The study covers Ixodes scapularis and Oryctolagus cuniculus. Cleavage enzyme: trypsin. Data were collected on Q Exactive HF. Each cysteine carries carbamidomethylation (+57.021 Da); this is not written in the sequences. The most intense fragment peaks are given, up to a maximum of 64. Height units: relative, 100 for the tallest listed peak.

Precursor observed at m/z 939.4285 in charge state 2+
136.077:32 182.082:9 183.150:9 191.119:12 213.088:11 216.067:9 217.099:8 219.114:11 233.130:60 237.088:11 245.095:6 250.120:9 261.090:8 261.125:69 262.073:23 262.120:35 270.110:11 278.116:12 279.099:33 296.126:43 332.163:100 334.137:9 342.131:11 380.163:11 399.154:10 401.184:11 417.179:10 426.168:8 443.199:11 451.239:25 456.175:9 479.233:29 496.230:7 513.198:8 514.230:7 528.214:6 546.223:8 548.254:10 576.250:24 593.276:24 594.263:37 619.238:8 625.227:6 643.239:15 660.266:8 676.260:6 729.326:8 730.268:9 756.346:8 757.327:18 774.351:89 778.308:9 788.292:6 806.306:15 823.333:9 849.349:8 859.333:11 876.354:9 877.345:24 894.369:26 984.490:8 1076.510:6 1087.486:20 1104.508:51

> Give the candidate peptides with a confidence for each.
1. FGPDENYAPIPYAFNY (prob. 99%)

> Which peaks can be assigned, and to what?
136.077 imm Y; 182.082 y1; 270.110 int. GPD; 278.116 y2-H2O; 279.099 y2-NH3; 296.126 y2; 332.163 int. YAP; 342.131 int. PDE; 399.154 int. GPDE; 417.179 b4; 426.168 y3-NH3; 443.199 y3; 456.175 int. PDEN; 479.233 int. PYAF; 514.230 y4; 528.214 b5-H2O; 546.223 b5; 593.276 int. PYAFN; 619.238 int. PDENY; 643.239 b6-NH3; 660.266 b6; 757.327 y6-NH3; 774.351 y6; 806.306 b7-NH3; 823.333 b7; 876.354 b8-H2O; 877.345 b8-NH3; 894.369 b8; 984.490 y8; 1076.510 a10; 1087.486 b10-NH3; 1104.508 b10

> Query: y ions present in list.
y1, y2, y3, y4, y6 and y8.

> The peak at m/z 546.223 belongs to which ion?
The identity of the m/z 546.223 peak is b5: the first 5 residues (FGPDE), charge 1+.